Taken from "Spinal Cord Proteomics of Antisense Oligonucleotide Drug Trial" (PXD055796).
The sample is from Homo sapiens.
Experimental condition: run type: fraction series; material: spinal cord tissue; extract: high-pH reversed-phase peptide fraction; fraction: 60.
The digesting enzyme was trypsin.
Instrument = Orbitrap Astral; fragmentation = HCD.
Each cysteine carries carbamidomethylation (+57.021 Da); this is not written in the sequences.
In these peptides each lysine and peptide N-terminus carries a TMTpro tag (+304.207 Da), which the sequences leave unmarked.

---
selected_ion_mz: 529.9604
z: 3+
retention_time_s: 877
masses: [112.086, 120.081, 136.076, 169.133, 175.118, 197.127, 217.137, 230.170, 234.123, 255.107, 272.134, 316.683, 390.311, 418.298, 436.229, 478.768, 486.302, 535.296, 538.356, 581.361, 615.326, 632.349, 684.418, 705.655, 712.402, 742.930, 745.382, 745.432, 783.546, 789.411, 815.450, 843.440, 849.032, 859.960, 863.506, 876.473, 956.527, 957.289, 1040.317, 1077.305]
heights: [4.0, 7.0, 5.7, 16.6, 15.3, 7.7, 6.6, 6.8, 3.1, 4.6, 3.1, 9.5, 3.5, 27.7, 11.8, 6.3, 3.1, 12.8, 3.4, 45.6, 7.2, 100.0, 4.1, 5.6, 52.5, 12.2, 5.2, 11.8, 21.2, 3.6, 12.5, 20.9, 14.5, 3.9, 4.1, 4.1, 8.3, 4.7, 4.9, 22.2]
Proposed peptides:
1. LYMMLPVFNR	99%
Formula: C68[13C]7H119N15[15N]2O16S2 | Matched intensity: 71% | Bonds covered: 8 of 9 | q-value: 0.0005 | Source protein: WD repeat and FYVE domain-containing protein 3 (WDFY3, Q8IZQ1) | Measured neutral mass: 1586.859 Da
Peaks accounted for:
112.09 R-NH3 immonium
120.08 F immonium
136.08 Y immonium
169.13 internal-PV-CO
175.12 y_1
197.13 internal-PV
272.13 y_2-NH3
418.30 b_1
436.23 y_3
535.30 y_4
581.36 b_2
615.33 y_5-NH3
632.35 y_5
712.40 b_3
745.43 y_6
815.45 a_4
843.44 b_4
876.47 y_7
956.53 b_5